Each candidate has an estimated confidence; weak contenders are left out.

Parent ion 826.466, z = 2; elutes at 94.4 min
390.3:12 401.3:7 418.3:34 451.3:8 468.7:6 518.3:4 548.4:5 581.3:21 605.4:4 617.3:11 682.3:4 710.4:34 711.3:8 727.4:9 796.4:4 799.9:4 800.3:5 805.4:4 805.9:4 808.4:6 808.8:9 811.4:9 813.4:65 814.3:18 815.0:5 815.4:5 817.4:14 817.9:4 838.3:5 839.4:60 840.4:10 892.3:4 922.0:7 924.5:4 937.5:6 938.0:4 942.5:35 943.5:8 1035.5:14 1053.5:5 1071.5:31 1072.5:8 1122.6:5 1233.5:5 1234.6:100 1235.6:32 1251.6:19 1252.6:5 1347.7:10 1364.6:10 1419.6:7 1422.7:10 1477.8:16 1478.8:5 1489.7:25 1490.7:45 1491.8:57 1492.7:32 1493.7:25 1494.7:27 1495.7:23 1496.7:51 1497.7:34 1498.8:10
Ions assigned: 390.3 = a1, 401.3 = y3, 418.3 = b1, 581.3 = b2, 617.3 = y5, 682.3 = a3, 710.4 = b3, 711.3 = b3 M+1, 796.4 = y7-NH3, 811.4 = a4, 813.4 = y7, 814.3 = y7 M+1, 817.4 = prec-H2O²⁺, 839.4 = b4, 840.4 = b4 M+1, 924.5 = y8-H2O, 942.5 = y8, 943.5 = y8 M+1, 1035.5 = b6, 1053.5 = y9-H2O, 1071.5 = y9, 1072.5 = y9 M+1, 1122.6 = b7, 1233.5 = b8-H2O, 1234.6 = y10, 1235.6 = y10 M+1, 1251.6 = b8, 1252.6 = b8 M+1, 1364.6 = b9, 1477.8 = b10, 1478.8 = b10 M+1
Likeliest peptide: (+304.21)-LYEEPVSELLR
Reliability: confident
Not ruled out: none in contention
PTMs: a TMTpro tag on the N-terminus; Monoisotopic mass: 1650.9153 Da; Matched intensity: 57%; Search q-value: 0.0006; Order taken from the database: P5-V6

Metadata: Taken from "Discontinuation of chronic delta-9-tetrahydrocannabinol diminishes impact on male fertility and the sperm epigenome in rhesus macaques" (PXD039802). The analysed material came from Macaca mulatta. The sample: run type: fraction series; material: seminal fluid; mixed conditions: pre-THC, moderate THC, heavy THC and post-discontinuation samples plus pooled reference. The digest was prepared with trypsin. The experiment used Orbitrap Fusion as its mass spectrometer. The fragment scans are low resolution (about ±0.5 m/z).